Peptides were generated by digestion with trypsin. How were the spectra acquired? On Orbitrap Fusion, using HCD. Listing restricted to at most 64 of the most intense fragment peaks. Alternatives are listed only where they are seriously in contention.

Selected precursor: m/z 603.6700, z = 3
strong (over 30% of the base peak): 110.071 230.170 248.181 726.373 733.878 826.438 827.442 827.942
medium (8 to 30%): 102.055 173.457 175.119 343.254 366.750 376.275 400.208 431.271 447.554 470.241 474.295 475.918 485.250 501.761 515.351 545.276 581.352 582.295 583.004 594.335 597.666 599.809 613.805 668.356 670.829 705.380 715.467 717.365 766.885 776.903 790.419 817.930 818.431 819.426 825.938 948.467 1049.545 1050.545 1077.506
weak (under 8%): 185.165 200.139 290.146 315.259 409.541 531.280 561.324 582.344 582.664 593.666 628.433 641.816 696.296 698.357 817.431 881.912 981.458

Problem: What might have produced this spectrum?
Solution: (+229.16)-LMSSGNEESLRK(+229.16) 99%

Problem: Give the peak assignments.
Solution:
230.170: tag ion
733.878: y11^2
376.275: y1
431.271: y5^2
366.750: y4^2
819.426: b6
948.467: b7
343.254: b1
597.666: parent-H2O^3
668.356: y10^2
715.467: y4-NH3
515.351: y2-NH3
705.380: b5
1077.506: b8
102.055: imm. E
717.365: b11^2
474.295: b2
315.259: a1
628.433: y3-NH3
561.324: b3

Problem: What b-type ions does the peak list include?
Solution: b1, b2, b3, b5, b6, b7, b8 and b11.